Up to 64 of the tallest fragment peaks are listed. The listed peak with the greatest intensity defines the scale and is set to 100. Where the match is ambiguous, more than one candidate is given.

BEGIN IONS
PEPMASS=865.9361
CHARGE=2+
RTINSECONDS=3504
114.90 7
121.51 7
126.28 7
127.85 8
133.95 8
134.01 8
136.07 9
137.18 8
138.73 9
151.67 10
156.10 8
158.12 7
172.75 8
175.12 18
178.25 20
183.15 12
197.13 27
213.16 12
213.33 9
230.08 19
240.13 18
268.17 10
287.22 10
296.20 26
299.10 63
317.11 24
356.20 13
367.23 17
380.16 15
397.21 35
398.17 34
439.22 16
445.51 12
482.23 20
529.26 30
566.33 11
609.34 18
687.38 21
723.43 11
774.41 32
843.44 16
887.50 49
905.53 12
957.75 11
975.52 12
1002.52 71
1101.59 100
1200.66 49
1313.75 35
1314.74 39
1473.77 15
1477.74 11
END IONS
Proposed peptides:
1. [Delta:H(2)C(2)]-LGVATC[Carbamidomethyl]M[Oxidation]IFSPFFAK	40%
2. anything else	60%
What each peak is: 197.13 = b2 | 296.20 = b3 | 367.23 = b4 | 609.34 = y5 | 843.44 = y7

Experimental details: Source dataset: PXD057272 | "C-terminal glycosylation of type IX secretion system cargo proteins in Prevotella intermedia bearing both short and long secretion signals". Sample: Prevotella intermedia ATCC 25611 = DSM 20706. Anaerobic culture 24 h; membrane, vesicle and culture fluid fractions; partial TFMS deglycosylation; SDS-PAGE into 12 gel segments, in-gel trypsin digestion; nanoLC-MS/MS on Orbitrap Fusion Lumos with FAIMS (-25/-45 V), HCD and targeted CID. Recorded for this sample: strain: ATCC 25611; medium: brain-heart infusion and tryptic soy broth with hemin, vitamin K and cysteine; time: 24 h growth. Peptides were generated by digestion with trypsin. The instrument was Orbitrap Fusion Lumos.